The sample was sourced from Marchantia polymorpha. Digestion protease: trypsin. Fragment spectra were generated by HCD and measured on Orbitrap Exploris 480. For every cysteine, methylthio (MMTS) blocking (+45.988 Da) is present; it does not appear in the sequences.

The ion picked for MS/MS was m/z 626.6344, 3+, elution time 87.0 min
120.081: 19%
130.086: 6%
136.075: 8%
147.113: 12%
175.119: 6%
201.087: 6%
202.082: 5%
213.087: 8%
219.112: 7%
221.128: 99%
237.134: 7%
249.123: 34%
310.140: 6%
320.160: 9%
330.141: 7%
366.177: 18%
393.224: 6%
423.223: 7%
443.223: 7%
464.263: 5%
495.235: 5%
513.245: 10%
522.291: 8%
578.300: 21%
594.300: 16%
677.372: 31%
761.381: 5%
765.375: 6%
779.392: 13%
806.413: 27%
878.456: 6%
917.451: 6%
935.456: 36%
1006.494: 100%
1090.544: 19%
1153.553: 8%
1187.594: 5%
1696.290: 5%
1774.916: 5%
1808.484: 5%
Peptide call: SNQLM[+15.9949]TPPDVEQVFEK (confident, 99%)
Modified residues: oxidation on M5
Elemental formula: C81H128N20O29S
Explained intensity: 23%
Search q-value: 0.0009
Neutral mass: 1876.881 Da
Residues whose order the peaks leave open: S1-N2, M5-T6, P8-D9, E11-Q12, F14-E15
Interpreted peaks: imm F = 120.081, y_9 = 1090.544, y_10++ = 594.300, y_6 = 779.392, y_1 = 147.113, y_4 = 522.291, b_3 = 330.141, y_3 = 423.223, b_4 = 443.223, int(PPD) = 310.140, y_7 = 878.456, y_1-NH3 = 130.086, y_10 = 1187.594, b_2 = 202.082, y_6-H2O = 761.381